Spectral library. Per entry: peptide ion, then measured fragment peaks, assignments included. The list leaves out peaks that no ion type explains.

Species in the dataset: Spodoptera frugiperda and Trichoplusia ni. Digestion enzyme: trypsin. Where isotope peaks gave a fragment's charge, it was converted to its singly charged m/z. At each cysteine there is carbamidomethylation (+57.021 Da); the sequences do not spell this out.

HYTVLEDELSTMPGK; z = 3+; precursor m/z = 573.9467
110.072   199 imm(H)
129.102   134 y1-H2O
130.086   69 y1-NH3
136.076   55 imm(Y)
147.113   187 y1
186.124   32 y2-H2O
204.134   189 y2
273.135   114 a2
283.176   63 y3-H2O
301.131   301 b2
301.187   999 y3
358.160   48 int(LED)
384.166   39 b3-H2O
402.177   88 b3
432.227   110 y4
483.236   124 b4-H2O
501.246   178 b4
533.274   57 y5
586.337   44 a5
596.321   32 b5-H2O
614.329   157 b5
620.307   214 y6
733.391   65 y7
743.372   80 b6
858.398   149 b7
969.432   38 b8-H2O
987.440   120 b8
Certainty: firm

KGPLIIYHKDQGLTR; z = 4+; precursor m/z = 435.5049
110.071   999 imm(H)
136.076   661 imm(Y)
169.097   178 b2-NH3
175.119   605 y1
268.165   187 int(GPL)
379.232   141 b4-NH3
396.261   198 b4
509.344   181 b5
574.331   292 y5
689.357   364 y6
817.451   578 y7
954.511   745 y8
Certainty: firm

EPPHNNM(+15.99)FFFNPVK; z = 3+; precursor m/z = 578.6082
110.072   43 imm(H)
120.081   999 imm(F)
129.102   99 y1-H2O
130.086   106 y1-NH3
147.113   185 y1
169.134   139 int(PV-CO)
197.129   79 int(PV)
199.108   37 a2
207.126   43 int(PH-CO)
209.092   165 b2-H2O
212.102   23 int(NP)
235.118   51 int(PH)
246.181   41 y2
262.118   96 int(FN)
267.150   76 int(FF-CO)
295.144   58 int(FF)
311.171   41 int(NPV)
343.234   373 y3
359.171   25 int(FNP)
409.187   28 int(FFN)
440.252   54 y4-NH3
443.204   63 b4-H2O
457.277   88 y4
557.247   117 b5-H2O
604.346   179 y5
671.289   468 b6-H2O
751.413   172 y6
818.324   276 b7-H2O
898.482   68 y7
965.390   41 b8-H2O
Certainty: firm